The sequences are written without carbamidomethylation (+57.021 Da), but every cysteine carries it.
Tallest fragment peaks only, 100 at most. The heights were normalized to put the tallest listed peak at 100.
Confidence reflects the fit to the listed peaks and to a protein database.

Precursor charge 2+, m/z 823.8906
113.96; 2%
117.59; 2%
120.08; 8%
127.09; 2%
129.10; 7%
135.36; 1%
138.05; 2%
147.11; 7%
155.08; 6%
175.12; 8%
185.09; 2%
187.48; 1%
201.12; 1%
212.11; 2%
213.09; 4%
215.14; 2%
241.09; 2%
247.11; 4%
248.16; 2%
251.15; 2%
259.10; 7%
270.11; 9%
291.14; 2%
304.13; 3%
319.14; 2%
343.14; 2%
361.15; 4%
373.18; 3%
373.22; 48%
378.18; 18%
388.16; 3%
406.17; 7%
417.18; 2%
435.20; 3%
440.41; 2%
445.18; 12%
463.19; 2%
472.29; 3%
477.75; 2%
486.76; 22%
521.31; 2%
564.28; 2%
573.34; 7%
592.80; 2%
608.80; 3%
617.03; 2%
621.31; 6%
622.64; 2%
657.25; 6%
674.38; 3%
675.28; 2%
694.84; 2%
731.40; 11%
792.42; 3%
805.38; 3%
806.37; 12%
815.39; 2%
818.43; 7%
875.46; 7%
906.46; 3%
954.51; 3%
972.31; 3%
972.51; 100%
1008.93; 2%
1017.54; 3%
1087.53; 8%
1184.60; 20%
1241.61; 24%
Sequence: SGGGFGPDPGSGTTVPTR (firm)
Modified residues: none | Chemical formula: C69H107N21O26 | Precursor error: -1.8 ppm | Explained intensity: 79% | Protein: Sentrin-specific protease 3 (Senp3, Q9EP97) | Protein positions: 42-59 | Neutral mass: 1645.767 Da
Fragment annotation: {"imm F": 120.08, "int(GP-CO)": 127.09, "int(GP)": 155.08, "y1": 175.12, "int(PD-CO)": 185.09, "int(TV)": 201.12, "int(PD)": 213.09, "b4-H2O": 241.09, "b4": 259.10, "int(GPD)": 270.11, "int(GGGF)": 319.14, "y3": 373.22, "a5": 378.18, "b5-H2O": 388.16, "b5": 406.17, "a6": 435.20, "b6-H2O": 445.18, "b6": 463.19, "y4": 472.29, "y10-H2O++": 477.75, "y10++": 486.76, "y5": 573.34, "y12++": 592.80, "y13++": 621.31, "y6": 674.38, "b8": 675.28, "y14++": 694.84, "y7": 731.40, "y8": 818.43, "y9": 875.46, "y10-H2O": 954.51, "y10": 972.51, "y11": 1087.53, "y12": 1184.60, "y13": 1241.61}

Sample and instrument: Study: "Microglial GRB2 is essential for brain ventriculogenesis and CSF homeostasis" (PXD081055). Species: Mus musculus. Sample conditions: material: whole brain; genotype: microglia-specific Grb2 knockout (Cx3cr1-Cre Grb2 fl/fl); health: hydrocephalus. Protein digestion was performed with trypsin. Which instrument and fragmentation? Q Exactive Plus and HCD.